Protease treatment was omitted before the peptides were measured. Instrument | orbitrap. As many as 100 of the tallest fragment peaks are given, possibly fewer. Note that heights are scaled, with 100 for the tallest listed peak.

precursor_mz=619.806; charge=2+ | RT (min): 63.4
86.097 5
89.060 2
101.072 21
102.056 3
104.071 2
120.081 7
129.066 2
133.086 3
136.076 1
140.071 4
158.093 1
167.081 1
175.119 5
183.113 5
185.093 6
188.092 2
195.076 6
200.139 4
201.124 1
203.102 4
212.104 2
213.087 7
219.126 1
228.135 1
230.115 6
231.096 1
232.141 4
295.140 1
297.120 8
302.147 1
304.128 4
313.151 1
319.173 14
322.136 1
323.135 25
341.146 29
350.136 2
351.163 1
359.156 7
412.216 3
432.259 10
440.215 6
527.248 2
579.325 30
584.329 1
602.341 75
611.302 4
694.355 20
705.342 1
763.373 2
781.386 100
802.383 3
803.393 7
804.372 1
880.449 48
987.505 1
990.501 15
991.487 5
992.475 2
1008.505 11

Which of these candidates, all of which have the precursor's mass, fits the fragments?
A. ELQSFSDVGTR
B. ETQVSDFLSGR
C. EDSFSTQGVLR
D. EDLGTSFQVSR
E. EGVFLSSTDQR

Option B: ETQVSDFLSGR. Matched b and y ion counts: 3 for A, 11 for B, 1 for C, 1 for D and 1 for E.

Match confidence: 0.99
Annotated peaks: 781.386 [y7], 880.449 [y8], 579.325 [y5], 341.146 [b3-H2O], 101.072 [Q immonium], 694.355 [y6], 990.501 [y9-H2O], 319.173 [y3], 1008.505 [y9], 432.259 [y4], 120.081 [F immonium], 213.087 [b2-H2O], 359.156 [b3], 440.215 [b4-H2O], 230.115 [int. TQ], 183.113 [int. LS-H2O], 175.119 [y1], 86.097 [L/I immonium], 991.487 [y9-NH3], 232.141 [y2], 200.139 [int. QV-CO], 203.102 [a2], 102.056 [a1], 350.136 [int. SDF], 212.104 [int. TQ-H2O], 763.373 [y7-H2O], 527.248 [b5-H2O], 201.124 [int. LS], 228.135 [int. QV], 231.096 [b2], 302.147 [y3-NH3], 158.093 [y1-NH3]